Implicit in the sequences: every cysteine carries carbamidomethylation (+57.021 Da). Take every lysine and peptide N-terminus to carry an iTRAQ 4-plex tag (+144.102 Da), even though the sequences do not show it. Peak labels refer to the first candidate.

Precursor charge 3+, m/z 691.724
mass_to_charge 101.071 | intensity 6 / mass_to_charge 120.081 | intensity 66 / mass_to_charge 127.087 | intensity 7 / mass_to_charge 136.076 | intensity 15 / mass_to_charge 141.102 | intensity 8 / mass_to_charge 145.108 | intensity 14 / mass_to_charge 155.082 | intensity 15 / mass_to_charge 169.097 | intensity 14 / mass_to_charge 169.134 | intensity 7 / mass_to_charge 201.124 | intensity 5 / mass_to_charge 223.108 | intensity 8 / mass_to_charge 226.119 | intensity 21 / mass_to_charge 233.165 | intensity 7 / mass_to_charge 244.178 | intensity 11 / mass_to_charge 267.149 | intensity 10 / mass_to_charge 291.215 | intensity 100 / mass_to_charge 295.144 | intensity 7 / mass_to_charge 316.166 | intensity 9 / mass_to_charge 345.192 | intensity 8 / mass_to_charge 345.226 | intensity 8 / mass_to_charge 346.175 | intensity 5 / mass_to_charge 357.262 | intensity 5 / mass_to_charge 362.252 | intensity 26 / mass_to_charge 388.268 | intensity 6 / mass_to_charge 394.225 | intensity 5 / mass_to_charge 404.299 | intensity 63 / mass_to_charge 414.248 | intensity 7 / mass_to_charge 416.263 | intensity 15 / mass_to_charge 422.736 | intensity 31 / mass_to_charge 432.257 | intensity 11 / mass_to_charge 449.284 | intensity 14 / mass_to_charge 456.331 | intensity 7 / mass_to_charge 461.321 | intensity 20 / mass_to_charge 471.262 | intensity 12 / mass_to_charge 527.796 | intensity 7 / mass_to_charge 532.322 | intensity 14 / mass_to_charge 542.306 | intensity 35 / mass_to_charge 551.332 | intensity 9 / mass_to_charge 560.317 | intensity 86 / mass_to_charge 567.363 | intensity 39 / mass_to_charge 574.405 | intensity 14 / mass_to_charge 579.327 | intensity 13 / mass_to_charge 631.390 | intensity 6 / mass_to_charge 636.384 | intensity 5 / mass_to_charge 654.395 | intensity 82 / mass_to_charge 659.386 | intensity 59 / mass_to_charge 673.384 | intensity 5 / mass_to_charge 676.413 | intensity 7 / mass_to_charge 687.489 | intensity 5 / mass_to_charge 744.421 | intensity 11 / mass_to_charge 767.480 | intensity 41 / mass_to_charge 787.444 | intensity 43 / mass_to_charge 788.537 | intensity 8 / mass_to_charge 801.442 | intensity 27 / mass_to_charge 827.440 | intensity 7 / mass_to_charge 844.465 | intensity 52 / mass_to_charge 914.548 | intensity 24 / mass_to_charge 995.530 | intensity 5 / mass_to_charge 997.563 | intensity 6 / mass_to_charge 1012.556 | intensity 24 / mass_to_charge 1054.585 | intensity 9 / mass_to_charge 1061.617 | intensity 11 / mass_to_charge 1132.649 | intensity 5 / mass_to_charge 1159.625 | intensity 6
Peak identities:
| m/z | ion |
|---|---|
| 291.215 | y1 |
| 404.299 | y2 |
| 567.363 | y3 |
| 654.395 | y4 |
| 767.480 | y5 |
| 914.548 | y6 |
| 1061.617 | y7 |
| 1132.649 | y8 |
| 244.178 | b1 |
| 345.226 | b2 |
| 432.257 | b3 |
| 560.317 | b4 |
| 659.386 | b5 |
| 787.444 | b6 |
| 844.465 | b7 |
| 1012.556 | b9 |
| 1159.625 | b10 |
| 636.384 | y4-H2O |
| 414.248 | b3-H2O |
| 542.306 | b4-H2O |
| 827.440 | b7-NH3 |
| 995.530 | b9-NH3 |
| 532.322 | a4 |
| 631.390 | a5 |
| 127.087 | int. GP-CO |
| 141.102 | int. PA-CO |
| 155.082 | int. GP |
| 169.097 | int. PA |
| 201.124 | int. LS |
| 226.119 | int. GPA |
| 267.149 | int. FF-CO |
| 295.144 | int. FF |
| 316.166 | int. PAF |
| 101.071 | imm(Q) |
| 120.081 | imm(F) |
| 136.076 | imm(Y) |
| 145.108 | intact tag |
Best candidate: VTSQVQGPAFFLSYLK 0.99
Modifications: only the fixed ones
Elemental formula: C93[13C]6H153N21[15N]2O25
Intensity explained: 76%
Bond coverage: 15 of 15
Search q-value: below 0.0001
From protein: Beta-galactosidase (Gm1110, Q0Q237)
Position in protein: 548-563
Species: Mus musculus
Measured neutral mass: 2072.150 Da

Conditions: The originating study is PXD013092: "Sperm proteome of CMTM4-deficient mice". Biological source: Mus musculus. Sample conditions: material: sperm; itraq mix: Cmtm4 knockout and wild type. Proteins were digested with trypsin. Note that the instrument was Q Exactive.